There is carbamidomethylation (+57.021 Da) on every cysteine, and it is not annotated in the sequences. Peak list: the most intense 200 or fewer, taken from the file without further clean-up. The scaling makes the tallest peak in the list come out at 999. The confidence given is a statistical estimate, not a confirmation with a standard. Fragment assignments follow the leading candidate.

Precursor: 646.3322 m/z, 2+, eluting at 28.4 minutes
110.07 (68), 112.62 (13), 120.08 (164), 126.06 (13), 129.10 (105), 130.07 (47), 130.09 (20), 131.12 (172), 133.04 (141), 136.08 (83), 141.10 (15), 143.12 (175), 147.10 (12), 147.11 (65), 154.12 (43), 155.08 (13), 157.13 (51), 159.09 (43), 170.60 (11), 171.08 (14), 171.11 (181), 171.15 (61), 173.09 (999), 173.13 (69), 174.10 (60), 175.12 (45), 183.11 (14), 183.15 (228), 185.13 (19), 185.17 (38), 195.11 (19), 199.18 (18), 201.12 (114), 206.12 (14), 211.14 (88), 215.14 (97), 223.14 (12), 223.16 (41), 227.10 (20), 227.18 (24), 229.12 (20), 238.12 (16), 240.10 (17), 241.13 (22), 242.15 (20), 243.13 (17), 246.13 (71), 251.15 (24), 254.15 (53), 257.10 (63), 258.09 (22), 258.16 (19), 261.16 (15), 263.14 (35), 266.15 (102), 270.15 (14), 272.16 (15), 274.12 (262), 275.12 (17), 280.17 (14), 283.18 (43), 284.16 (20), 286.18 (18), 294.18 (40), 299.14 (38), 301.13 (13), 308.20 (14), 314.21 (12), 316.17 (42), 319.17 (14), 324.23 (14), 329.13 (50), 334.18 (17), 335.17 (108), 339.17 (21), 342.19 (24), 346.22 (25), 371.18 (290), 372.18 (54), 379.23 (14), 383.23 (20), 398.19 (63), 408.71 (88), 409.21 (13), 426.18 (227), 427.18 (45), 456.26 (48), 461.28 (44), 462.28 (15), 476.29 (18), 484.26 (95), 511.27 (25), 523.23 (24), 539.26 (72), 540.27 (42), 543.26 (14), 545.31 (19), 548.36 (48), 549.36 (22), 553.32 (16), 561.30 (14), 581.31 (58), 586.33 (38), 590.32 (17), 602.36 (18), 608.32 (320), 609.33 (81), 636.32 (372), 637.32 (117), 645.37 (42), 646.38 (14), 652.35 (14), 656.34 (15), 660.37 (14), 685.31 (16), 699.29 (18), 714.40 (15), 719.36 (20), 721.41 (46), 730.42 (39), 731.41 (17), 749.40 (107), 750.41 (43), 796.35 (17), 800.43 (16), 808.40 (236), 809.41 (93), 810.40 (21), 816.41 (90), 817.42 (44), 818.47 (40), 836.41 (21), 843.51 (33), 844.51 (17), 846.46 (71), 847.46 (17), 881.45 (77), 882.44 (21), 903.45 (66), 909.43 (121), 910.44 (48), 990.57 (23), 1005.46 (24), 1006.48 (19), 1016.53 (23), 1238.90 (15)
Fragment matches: 173.09 [y2 +PG], 286.18 [y3 +L], 383.23 [y4 +P], 543.26 [y5 +C], 808.40 [y8 +PPA], 274.12 [b2 +LC], 371.18 [b3 +P], 484.26 [b4 +L], 581.31 [b5 +P], 749.40 [b7 +PA], 909.43 [b8 +C], 155.08 [y2-H2O], 246.13 [a2], 456.26 [a4], 553.32 [a5], 721.41 [a7], 266.15 [PPA internal], 308.20 [PLP internal], 329.13 [PAC internal], 379.23 [LPPA internal], 426.18 [PPAC internal], 476.29 [PLPPA internal], 523.23 [PPACP internal], 539.26 [PACPL internal], 636.32 [PLPPAC internal], 133.04 [imm. C(cam)], 174.10 [y2 13C], 275.12 [b2 13C], 372.18 [b3 13C], 427.18 [PPAC internal 13C], 540.27 [PACPL internal 13C], 637.32 [PLPPAC internal 13C], 750.41 [b7 13C], 809.41 [y8 13C], 810.40 [y8 13C2], 910.44 [b8 13C]
Best candidate: LCPLPPACPLPG
ID confidence: near certain
Molecular formula: C58H94N14O15S2; Calculated monoisotopic mass: 1290.6465 Da; Mass error: +2.6 ppm; Cleavages seen: 8 of 11; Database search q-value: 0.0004; Source protein: Mucin-5AC (MUC5AC, P98088); Species: Homo sapiens; Residues whose order the peaks leave open: L1-C2, P6-A7, P11-G12

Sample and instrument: The specimen is from Homo sapiens. Sample conditions: material: sputum. For digestion, trypsin was used. Spectra from Q Exactive HF.